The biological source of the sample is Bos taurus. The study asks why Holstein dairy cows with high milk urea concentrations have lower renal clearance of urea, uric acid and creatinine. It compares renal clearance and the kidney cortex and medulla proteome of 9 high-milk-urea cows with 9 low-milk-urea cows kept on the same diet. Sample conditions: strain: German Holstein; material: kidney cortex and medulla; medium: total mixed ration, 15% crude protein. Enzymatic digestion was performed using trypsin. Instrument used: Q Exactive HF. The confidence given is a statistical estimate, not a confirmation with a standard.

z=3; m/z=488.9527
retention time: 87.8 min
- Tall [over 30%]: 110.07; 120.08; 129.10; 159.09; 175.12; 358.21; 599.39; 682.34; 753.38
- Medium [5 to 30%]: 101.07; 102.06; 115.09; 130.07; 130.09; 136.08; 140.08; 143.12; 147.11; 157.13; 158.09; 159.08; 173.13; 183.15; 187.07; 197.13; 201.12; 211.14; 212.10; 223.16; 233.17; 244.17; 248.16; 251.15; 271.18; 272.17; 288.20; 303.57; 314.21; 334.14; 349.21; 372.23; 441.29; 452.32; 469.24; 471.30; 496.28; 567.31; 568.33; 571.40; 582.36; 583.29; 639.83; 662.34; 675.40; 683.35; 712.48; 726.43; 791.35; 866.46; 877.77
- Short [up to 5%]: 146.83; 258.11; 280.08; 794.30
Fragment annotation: 147.11 -> y(1); 248.16 -> y(2); 349.21 -> y(3); 496.28 -> y(4); 567.31 -> y(5); 682.34 -> y(6); 753.38 -> y(7); 866.46 -> y(8); 452.32 -> b(4); 599.39 -> b(5); 712.48 -> b(6); 129.10 -> y(1)-H2O; 130.09 -> y(1)-NH3; 582.36 -> b(5)-NH3; 571.40 -> a(5); 159.08 -> internal AD-CO; 183.15 -> internal LP-CO; 187.07 -> internal AD; 211.14 -> internal LP; 258.11 -> internal ADA; 334.14 -> internal DAF; 358.21 -> internal PIF; 471.30 -> internal LPIF; 120.08 -> Imm-F
Candidates:
- KLPIFIADAFTTK, 0.99
Mods: none | Calculated mass: 1463.8388 Da | Precursor mass error: -1.7 ppm | Share of listed intensity explained: 58% | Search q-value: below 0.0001 | Measured neutral mass: 1463.836 Da | Residues whose order the peaks leave open: K1-I4